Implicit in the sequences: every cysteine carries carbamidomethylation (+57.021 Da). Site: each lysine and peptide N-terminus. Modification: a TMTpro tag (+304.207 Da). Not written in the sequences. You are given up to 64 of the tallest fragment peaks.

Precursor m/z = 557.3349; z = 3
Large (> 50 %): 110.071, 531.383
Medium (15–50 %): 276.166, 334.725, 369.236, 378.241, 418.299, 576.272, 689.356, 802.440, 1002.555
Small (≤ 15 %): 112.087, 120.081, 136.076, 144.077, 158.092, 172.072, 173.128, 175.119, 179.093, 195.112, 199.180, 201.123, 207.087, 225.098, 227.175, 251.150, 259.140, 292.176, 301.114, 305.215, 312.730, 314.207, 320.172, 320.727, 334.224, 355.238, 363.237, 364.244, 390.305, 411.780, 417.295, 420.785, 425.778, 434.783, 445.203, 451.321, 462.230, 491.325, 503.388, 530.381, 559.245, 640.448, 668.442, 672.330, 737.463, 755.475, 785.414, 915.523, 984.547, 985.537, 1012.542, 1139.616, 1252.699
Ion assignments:
| m/z | ion |
|---|---|
| 175.119 | y1 |
| 276.166 | y2 |
| 462.230 | y4 |
| 576.272 | y5 |
| 689.356 | y6 |
| 802.440 | y7 |
| 915.523 | y8 |
| 1002.555 | y9 |
| 1139.616 | y10 |
| 1252.699 | y11 |
| 418.299 | b1 |
| 531.383 | b2 |
| 668.442 | b3 |
| 334.725 | b3 2+ |
| 755.475 | b4 |
| 378.241 | b4 2+ |
| 434.783 | b5 2+ |
| 491.325 | b6 2+ |
| 158.092 | y1-NH3 |
| 259.140 | y2-NH3 |
| 445.203 | y4-NH3 |
| 559.245 | y5-NH3 |
| 672.330 | y6-NH3 |
| 785.414 | y7-NH3 |
| 984.547 | y9-H2O |
| 985.537 | y9-NH3 |
| 737.463 | b4-H2O |
| 369.236 | b4-H2O 2+ |
| 425.778 | b5-H2O 2+ |
| 390.305 | a1 |
| 503.388 | a2 |
| 640.448 | a3 |
| 144.077 | internal-NG-CO |
| 172.072 | internal-NG |
| 173.128 | internal-SI-CO |
| 199.180 | internal-IL-CO |
| 201.123 | internal-SI |
| 207.087 | internal-HS-H2O |
| 225.098 | internal-HS |
| 227.175 | internal-IL |
| 251.150 | internal-LH |
| 301.114 | internal-NGE |
| 314.207 | internal-SIL |
| 110.071 | Imm-H |
| 112.087 | Imm-R-NH3 |
| 305.215 | tag ion |
Peptide call: ILHSILLNGETR 0.99
Modified residues: only the fixed ones
Chemical formula: C68[13C]7H129N19[15N]2O21
Matched intensity: 90%
Protein: Ubiquitin conjugation factor E4 B (UBE4B, O95155)
Measured neutral mass: 1668.983 Da

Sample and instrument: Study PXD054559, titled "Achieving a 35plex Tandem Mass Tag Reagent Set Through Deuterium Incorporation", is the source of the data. Derived from Homo sapiens. Sample details: material: cells. Enzymatic digestion was performed using trypsin. Fragmentation by HCD.